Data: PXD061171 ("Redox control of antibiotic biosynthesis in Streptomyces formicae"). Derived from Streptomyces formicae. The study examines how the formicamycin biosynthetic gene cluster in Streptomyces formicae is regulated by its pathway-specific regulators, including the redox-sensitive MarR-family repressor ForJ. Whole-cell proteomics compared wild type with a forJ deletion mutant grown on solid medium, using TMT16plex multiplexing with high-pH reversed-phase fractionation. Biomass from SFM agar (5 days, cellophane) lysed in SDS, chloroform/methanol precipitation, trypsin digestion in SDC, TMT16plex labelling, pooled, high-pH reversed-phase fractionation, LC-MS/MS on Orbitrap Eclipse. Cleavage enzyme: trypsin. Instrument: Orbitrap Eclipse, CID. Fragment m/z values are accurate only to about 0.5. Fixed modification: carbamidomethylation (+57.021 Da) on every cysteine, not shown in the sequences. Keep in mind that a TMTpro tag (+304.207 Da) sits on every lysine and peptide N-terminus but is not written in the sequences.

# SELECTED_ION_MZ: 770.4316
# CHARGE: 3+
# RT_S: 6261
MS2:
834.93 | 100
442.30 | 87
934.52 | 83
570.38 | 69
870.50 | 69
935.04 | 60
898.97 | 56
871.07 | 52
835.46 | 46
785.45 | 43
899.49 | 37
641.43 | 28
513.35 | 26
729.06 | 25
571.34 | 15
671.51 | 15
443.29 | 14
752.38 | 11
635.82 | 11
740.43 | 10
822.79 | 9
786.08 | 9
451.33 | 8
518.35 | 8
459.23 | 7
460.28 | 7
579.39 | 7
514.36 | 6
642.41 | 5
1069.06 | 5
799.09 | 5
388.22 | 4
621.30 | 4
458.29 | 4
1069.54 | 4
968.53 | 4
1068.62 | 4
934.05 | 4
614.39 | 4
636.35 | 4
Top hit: GGVGPGGIEELADLVAGAPGLR (confidence 90%)
Mods: only the fixed ones; Monoisotopic mass: 2308.2711 Da; Precursor error: +0.8 ppm; Backbone bonds with an ion: 9 of 21; Source protein: Pyridoxal phosphate homeostasis protein (KY5_2060c, A0A291Q6A5); Protein positions: 143-164; Measured neutral mass: 2308.273 Da; Residues whose order the peaks leave open: G1-V3, G4-L11, P19-R22
Labelled peaks: 442.30 = y4, 443.29 = y4 isotope, 513.35 = y5, 514.36 = y5 isotope, 518.35 = b3, 570.38 = y6, 571.34 = y6 isotope, 635.82 = b11++, 641.43 = y7, 642.41 = y7 isotope, 671.51 = b12++, 729.06 = b13++, 740.43 = y8, 785.45 = b14++, 834.93 = b15++, 870.50 = b16++, 898.97 = b17++, 934.52 = b18++, 968.53 = y10